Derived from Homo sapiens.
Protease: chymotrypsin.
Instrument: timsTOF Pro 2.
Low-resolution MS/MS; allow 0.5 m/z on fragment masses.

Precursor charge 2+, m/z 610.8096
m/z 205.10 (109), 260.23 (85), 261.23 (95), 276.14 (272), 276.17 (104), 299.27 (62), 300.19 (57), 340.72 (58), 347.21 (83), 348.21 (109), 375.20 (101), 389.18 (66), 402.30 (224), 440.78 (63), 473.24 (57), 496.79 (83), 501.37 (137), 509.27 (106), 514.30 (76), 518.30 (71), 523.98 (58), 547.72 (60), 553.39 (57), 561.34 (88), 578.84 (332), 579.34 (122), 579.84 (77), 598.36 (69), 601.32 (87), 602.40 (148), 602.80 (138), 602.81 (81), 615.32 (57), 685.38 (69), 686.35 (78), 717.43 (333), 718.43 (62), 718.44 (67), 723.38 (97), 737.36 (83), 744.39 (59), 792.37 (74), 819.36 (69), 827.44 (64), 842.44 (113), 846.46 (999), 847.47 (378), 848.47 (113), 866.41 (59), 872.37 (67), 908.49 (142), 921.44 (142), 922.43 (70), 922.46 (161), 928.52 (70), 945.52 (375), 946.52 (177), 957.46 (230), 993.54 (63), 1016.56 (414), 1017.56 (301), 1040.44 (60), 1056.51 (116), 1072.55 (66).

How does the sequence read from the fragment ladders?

Given a precursor m/z of 610.8096 and a charge of 2+, the neutral mass equals 1219.605 Da.

From the C-terminus, the y series, with water plus one proton (19.018) as its origin:
y2 260.23: +241.21 = possibly K/Q + L/I
y4 402.30: +142.07 = a gap consistent with A + A
y5 501.37: +99.07 = V
y6 602.40: +101.03 = T
y7 717.43: +115.03 = D
y8 846.46: +129.03 = E
y9 945.52: +99.06 = V
y10 1016.56: +71.04 = A
From: last y ion; to: whole peptide (MH+); difference: 204.05 = possibly F + G, or G + M(+15.99)

Reading from the N-terminal end, the b series starts at a proton (1.007):
b2 205.10: +204.09 = possibly F + G, or G + M(+15.99)
b3 276.14: +71.04 = A
b4 375.20: +99.06 = V
b(n) 819.36: +444.16 = a gap (residues unknown)

From these steps alone: (204.09 Da)AVEDTV(142.07 Da)(241.21 Da).

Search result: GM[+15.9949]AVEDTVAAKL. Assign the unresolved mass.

204.09 Da is GM[+15.9949], whose residues add up to 204.057.
142.07 Da is AA, whose residues add up to 142.074.
241.21 Da is KL, whose residues add up to 241.179.
Peptide mass: 1219.612 Da (calculated).

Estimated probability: 0.99
Fragment matches: 260.23 y2 +KL, 402.30 y4 +AA, 501.37 y5 +V, 602.40 y6 +T, 717.43 y7 +D, 846.46 y8 +E, 945.52 y9 +V, 473.24 y9 2+, 1016.56 y10 +A, 509.27 y10 2+, 205.10 b2 +GM[+15.9949], 276.14 b3 +A, 375.20 b4 +V, 819.36 b8, 928.52 y9-NH3, 872.37 b9-H2O, 1072.55 b11-NH3, 347.21 a4, 718.43 y7 isotope, 847.47 y8 isotope, 946.52 y9 isotope, 1017.56 y10 isotope